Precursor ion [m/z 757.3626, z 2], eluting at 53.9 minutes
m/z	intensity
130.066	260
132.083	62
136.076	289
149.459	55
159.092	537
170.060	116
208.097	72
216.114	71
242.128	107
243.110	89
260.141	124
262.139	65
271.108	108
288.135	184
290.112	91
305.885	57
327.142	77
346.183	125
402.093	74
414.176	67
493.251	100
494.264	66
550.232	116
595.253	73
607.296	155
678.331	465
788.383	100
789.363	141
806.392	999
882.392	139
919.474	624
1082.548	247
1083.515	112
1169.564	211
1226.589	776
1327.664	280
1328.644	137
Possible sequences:
#1 WTGSYIQANFGGGR (0.99)
PTMs: none | Chemical formula: C68H96N20O20 | Taxon: Aspergillus oryzae | Observed mass: 1512.711 Da | Stretches of unproven order: W1-T2, G11-R14
Interpreted peaks:
136.076,immonium Y
159.092,immonium W
260.141,a2
288.135,b2
327.142,b3-H2O
346.183,y4
414.176,b4-H2O
493.251,y5
595.253,b5
607.296,y6
678.331,y7
789.363,y8-NH3
806.392,y8
919.474,y9
1082.548,y10
1169.564,y11
1226.589,y12

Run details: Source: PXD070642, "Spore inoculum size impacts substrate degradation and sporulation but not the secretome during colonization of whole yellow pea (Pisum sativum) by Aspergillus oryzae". The study covers Lathyrus oleraceus and Aspergillus oryzae RIB40. The sample: material: aqueous extract of colonized pea; time: 7 days; medium: whole yellow pea (solid-state fermentation). Cleaved with trypsin. Tandem mass spectra were obtained on Orbitrap Exploris 480.